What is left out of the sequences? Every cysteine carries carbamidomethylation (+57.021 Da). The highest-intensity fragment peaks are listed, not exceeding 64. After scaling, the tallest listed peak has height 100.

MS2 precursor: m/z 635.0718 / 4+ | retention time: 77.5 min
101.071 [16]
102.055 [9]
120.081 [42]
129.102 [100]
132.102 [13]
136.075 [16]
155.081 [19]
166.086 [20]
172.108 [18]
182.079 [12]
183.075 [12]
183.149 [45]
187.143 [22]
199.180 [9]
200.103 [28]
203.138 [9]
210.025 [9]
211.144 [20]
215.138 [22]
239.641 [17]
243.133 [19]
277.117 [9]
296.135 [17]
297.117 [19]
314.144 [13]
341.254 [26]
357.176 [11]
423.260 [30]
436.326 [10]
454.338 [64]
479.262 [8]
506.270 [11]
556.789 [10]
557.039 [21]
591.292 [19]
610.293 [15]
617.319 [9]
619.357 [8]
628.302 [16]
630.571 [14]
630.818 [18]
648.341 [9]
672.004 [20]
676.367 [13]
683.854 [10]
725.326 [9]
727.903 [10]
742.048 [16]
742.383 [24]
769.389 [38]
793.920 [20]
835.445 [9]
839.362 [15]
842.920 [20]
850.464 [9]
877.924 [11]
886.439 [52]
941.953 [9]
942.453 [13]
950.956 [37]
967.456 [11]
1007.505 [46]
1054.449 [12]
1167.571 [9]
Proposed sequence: QANPILESFGNAKTVKNDNSSRF
Posterior probability: 0.99
Also possible: none in contention
PTMs: none
Error: -3.5 ppm
Cleavages seen: 15 of 22
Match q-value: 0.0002
Measured neutral mass: 2536.258 Da
Order not fixed by the main ion series: Q1-A2, P4-I5, G10-N11, T14-V15, N19-R22
Peak assignments: 166.086: y(1) +F | 610.293: y(5) | 725.326: y(6) +D | 839.362: y(7) +N | 967.456: y(8) +K | 1167.571: y(10) +TV | 648.341: y(11) 2+ +K | 683.854: y(12) 2+ +A | 769.389: y(14) 2+ +GN | 842.920: y(15) 2+ +F | 886.439: y(16) 2+ +S | 591.292: y(16) 3+ | 950.956: y(17) 2+ +E | 1007.505: y(18) 2+ +L | 672.004: y(18) 3+ | 742.048: y(20) 3+ +PI | 556.789: y(20) 4+ | 200.103: b(2) +QA | 314.144: b(3) +N | 877.924: y(16)-NH3 2+ | 941.953: y(17)-H2O 2+ | 942.453: y(17)-NH3 2+ | 183.075: b(2)-NH3 | 296.135: b(3)-H2O | 297.117: b(3)-NH3 | 506.270: b(5)-H2O | 619.357: b(6)-H2O | 101.071: a(1) | 172.108: a(2) | 630.571: precursor-H2O 4+ | 630.818: precursor-NH3 4+ | 183.149: internal PI-CO | 211.144: internal PI | 215.138: internal LE-CO | 243.133: internal LE | 102.055: imm(E) | 120.081: imm(F) | 557.039: y(20) 4+ isotope | 742.383: y(20) 3+ isotope

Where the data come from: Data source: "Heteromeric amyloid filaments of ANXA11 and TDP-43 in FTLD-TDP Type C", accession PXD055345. Organism of origin: Homo sapiens. Sample conditions: material: prefrontal cortex, sarkosyl-insoluble filament extract; clinical group: FTLD-TDP type C; extract: sarkosyl-insoluble, chymotrypsin digest; fraction: 1. Digestion of the proteins employed chymotrypsin. Instrument and fragmentation method: Q Exactive Plus, HCD.